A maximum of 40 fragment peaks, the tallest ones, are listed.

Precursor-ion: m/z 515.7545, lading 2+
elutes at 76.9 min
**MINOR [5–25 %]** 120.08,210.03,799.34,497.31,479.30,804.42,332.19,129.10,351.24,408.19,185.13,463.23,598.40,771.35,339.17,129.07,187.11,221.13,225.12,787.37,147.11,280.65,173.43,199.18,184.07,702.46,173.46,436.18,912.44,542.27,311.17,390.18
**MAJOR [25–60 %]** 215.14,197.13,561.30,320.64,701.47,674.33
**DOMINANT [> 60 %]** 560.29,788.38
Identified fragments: y1 (185.13), y2 (332.19), y3 (463.23), y4 (560.29), y4^2 (280.65), y5 (674.33), y6 (788.38), y6-17 (771.35), b2-18 (225.12), b3-18 (339.17), a2 (215.14), imm F (120.08)
Peptide candidates:
1. EINNPMFR[Label:13C(6)15N(4)], high, 99%
Mods: a heavy SILAC label on R8 | Elemental formula: C38[13C]6H69N9[15N]4O13S | Monoisotopic mass: 1029.4941 Da | Bond coverage: 6 of 7 | From protein: U2 snRNP-associated SURP motif-containing protein (U2SURP, O15042) | Residues: 453-460 | Protein's organism: Homo sapiens | Stretches of unproven order: E1-I2

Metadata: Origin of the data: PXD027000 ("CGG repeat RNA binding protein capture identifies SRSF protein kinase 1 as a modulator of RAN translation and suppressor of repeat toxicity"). The biological material was derived from Homo sapiens. The study captures proteins bound to CGG repeat RNA inside cells to find regulators of repeat-associated non-AUG (RAN) translation in FXTAS. HEK293T cells were SILAC-labelled, with light cells expressing a PP7-tagged AUG-nLuc control RNA, medium cells a CGG100 repeat RNA and heavy cells a GGGGCC70 repeat RNA. Tagged RNAs were pulled down via FLAG-tagged PP7 coat protein under basal conditions or after thapsigargin-induced stress, in two independent experiments. Experimental condition: strain: HEK293T; material: cells; extract: FLAG pull-down of PP7-tagged RNA. The peptides result from digestion with trypsin. The mass spectrometer used was Orbitrap Fusion, with HCD as the fragmentation method.